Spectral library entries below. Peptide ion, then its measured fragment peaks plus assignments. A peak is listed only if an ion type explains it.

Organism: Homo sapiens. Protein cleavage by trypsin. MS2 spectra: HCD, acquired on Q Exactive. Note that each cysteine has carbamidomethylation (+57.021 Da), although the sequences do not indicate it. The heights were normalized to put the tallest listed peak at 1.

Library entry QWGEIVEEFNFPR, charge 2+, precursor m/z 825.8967
(120.080, 0.731) = imm. F | (159.092, 0.308) = imm. W | (175.118, 0.364) = y(1) | (187.070, 0.816) = internal-GE | (255.144, 0.309) = y(2)-NH3 | (262.119, 0.106) = internal-FN | (272.171, 0.414) = y(2) | (287.149, 0.357) = a(2)
(297.134, 0.261) = b(2)-H2O | (298.115, 0.199) = b(2)-NH3 | (300.155, 0.148) = internal-GEI | (315.145, 0.148) = b(2) | (355.141, 0.139) = b(3)-NH3 | (358.160, 0.117) = internal-VEE | (419.241, 0.122) = y(3) | (483.195, 0.215) = b(4)-H2O
(484.181, 0.346) = b(4)-NH3 | (533.282, 0.152) = y(4) | (596.284, 0.098) = b(5)-H2O | (597.270, 0.143) = b(5)-NH3 | (680.345, 0.274) = y(5) | (809.389, 0.354) = y(6) | (816.890, 1.000) = parent-H2O(2+) | (938.431, 0.693) = y(7)
(1037.499, 0.849) = y(8) | (1150.584, 0.341) = y(9) | (1336.649, 0.574) = y(11)
Assignment confidence: 0.99

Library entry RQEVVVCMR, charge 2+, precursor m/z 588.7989
(112.086, 0.365) = imm. R-NH3 | (133.043, 0.163) = imm. C(cam) | (157.108, 0.230) = y(1)-H2O | (158.091, 0.282) = y(1)-NH3 | (175.118, 1.000) = y(1) | (397.179, 0.077) = b(3)-NH3 | (414.209, 0.093) = b(3) | (513.276, 0.091) = b(4)
(580.286, 0.277) = parent-NH3(2+) | (595.320, 0.075) = b(5)-NH3 | (612.345, 0.119) = b(5) | (711.413, 0.133) = b(6) | (763.394, 0.098) = y(6) | (1020.494, 0.087) = y(8)
Assignment confidence: 0.99

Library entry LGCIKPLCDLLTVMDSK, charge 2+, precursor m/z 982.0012
(129.102, 0.756) = y(1)-H2O | (130.086, 0.106) = y(1)-NH3 | (133.043, 0.838) = imm. C(cam) | (147.112, 0.147) = y(1) | (171.112, 0.104) = b(2) | (216.133, 0.060) = y(2)-H2O | (234.144, 0.428) = y(2) | (303.147, 0.202) = a(3)
(331.142, 1.000) = b(3) | (349.171, 0.123) = y(3) | (371.175, 0.106) = internal-PLC | (389.146, 0.178) = internal-LCD | (416.232, 0.111) = a(4) | (444.226, 0.083) = b(4) | (480.210, 0.147) = y(4) | (486.199, 0.317) = internal-PLCD
(502.231, 0.036) = internal-LCDL | (579.278, 0.097) = y(5) | (599.283, 0.149) = internal-PLCDL | (680.328, 0.125) = y(6) | (760.398, 0.045) = y(13)(2+) | (793.404, 0.058) = y(7) | (906.493, 0.047) = y(8) | (1057.518, 0.082) = b(9)
(1181.550, 0.045) = y(10) | (1373.671, 0.037) = y(12)-H2O | (1391.688, 0.378) = y(12) | (1519.772, 0.049) = y(13)
Assignment confidence: 0.99